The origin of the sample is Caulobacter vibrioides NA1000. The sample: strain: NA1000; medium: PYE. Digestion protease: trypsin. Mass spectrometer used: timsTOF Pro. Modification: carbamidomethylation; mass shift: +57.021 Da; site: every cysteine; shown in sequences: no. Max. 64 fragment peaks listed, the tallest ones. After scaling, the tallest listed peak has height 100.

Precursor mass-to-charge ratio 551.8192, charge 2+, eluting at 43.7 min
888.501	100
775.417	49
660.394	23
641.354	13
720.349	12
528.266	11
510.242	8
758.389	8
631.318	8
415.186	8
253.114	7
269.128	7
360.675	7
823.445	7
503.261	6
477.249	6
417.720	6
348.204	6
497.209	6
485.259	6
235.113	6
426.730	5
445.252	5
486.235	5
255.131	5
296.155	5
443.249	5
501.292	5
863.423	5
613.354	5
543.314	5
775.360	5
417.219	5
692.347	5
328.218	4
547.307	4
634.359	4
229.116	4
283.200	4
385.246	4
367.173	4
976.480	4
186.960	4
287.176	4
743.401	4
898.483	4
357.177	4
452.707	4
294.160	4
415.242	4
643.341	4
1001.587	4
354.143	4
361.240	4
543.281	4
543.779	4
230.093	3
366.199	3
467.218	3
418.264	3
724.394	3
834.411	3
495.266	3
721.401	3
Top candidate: TILDIDALTK (99%)
PTMs: none | Calculated mass: 1101.6281 Da | Error: -3.9 ppm | Bond coverage: 6 of 9 | Termini: one end was not made by the enzyme | Order taken from the database: D6-A7, L8-K10
Assignments:
888.501	100 y8
775.417	49 y7
660.394	23 y6
641.354	13 ?
720.349	12 ?
528.266	11 ?
510.242	8 ?
758.389	8 y7-NH3
631.318	8 ?
415.186	8 ?
253.114	7 ?
269.128	7 ?
360.675	7 ?
823.445	7 ?
503.261	6 ?
477.249	6 ?
417.720	6 ?
348.204	6 ?
497.209	6 ?
485.259	6 ?
235.113	6 ?
426.730	5 ?
445.252	5 ?
486.235	5 ?
255.131	5 ?
296.155	5 ?
443.249	5 b4
501.292	5 y9(2+)
863.423	5 ?
613.354	5 ?
543.314	5 p-NH3(2+)
775.360	5 ?
417.219	5 ?
692.347	5 ?
328.218	4 b3
547.307	4 y5
634.359	4 ?
229.116	4 int(LD)
283.200	4 ?
385.246	4 ?
367.173	4 ?
976.480	4 ?
186.960	4 ?
287.176	4 ?
743.401	4 ?
898.483	4 ?
357.177	4 ?
452.707	4 ?
294.160	4 ?
415.242	4 ?
643.341	4 ?
1001.587	4 y9
354.143	4 ?
361.240	4 y3
543.281	4 ?
543.779	4 ?
230.093	3 ?
366.199	3 ?
467.218	3 ?
418.264	3 ?
724.394	3 b7-H2O
834.411	3 ?
495.266	3 ?
721.401	3 ?